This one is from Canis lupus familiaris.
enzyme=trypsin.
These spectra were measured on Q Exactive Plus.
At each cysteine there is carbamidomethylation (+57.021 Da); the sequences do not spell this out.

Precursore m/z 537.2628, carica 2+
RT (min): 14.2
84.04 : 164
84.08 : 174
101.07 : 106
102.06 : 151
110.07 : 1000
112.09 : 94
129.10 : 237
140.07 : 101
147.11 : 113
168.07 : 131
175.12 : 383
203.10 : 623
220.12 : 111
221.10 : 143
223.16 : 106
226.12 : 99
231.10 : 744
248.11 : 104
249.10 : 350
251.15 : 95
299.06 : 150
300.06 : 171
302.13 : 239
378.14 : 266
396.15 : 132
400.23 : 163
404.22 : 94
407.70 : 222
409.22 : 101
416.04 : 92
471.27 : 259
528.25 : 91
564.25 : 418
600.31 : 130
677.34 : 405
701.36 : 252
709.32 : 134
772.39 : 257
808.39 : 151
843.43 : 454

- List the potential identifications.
  TEAATEAPQR, 0.99

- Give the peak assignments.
  231.10 [b2], 203.10 [a2], 843.43 [y8], 175.12 [y1], 471.27 [y4], 772.39 [y7], 701.36 [y6], 302.13 [b3], 84.04 [immonium E-H2O], 400.23 [y3], 102.06 [immonium E], 600.31 [y5], 101.07 [immonium Q], 112.09 [immonium R-NH3]
Probably mixed in: EEHLCTQR/2 at m/z 536.75, with 396.15 [b3], 404.22 [y3], 564.25 [y4], 677.34 [y5]